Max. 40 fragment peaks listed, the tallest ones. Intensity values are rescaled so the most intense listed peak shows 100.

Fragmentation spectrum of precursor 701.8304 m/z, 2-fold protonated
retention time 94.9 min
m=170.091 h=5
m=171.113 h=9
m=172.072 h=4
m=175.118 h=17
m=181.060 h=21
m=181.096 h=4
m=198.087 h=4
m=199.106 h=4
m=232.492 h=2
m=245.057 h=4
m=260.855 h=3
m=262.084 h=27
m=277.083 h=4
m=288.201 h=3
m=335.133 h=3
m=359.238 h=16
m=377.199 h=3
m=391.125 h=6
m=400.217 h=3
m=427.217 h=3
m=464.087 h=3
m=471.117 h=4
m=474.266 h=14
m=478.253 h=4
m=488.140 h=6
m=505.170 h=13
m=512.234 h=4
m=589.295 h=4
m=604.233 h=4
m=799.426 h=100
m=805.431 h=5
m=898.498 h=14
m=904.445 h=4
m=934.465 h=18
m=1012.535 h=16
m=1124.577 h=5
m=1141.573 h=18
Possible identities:
1) NM(ox)ENVPIDDAIR | 90%
Monoisotopic mass: 1401.6558 Da
Mass error: -6.8 ppm
Bond coverage: 9 of 11
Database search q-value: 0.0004
Observed mass: 1401.646 Da
Interpreted peaks: {"175.118": "y1", "288.201": "y2", "359.238": "y3", "474.266": "y4", "589.295": "y5", "799.426": "y7", "400.217": "y7^2+", "898.498": "y8", "1012.535": "y9", "1141.573": "y10", "262.084": "b2", "391.125": "b3", "505.170": "b4", "604.233": "b5", "198.087": "b2-CH4SO", "245.057": "b2-NH3", "488.140": "b4-NH3", "277.083": "internal M(ox)E", "512.234": "internal PIDDA"}

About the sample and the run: Conditions of this sample: organism: Trichodesmium; material: colonies of mixed morphology; setting: open ocean surface, subtropical Atlantic; extract: SDS protein extract, tryptic digest. The digest was prepared with trypsin. The instrument used was Q Exactive HF.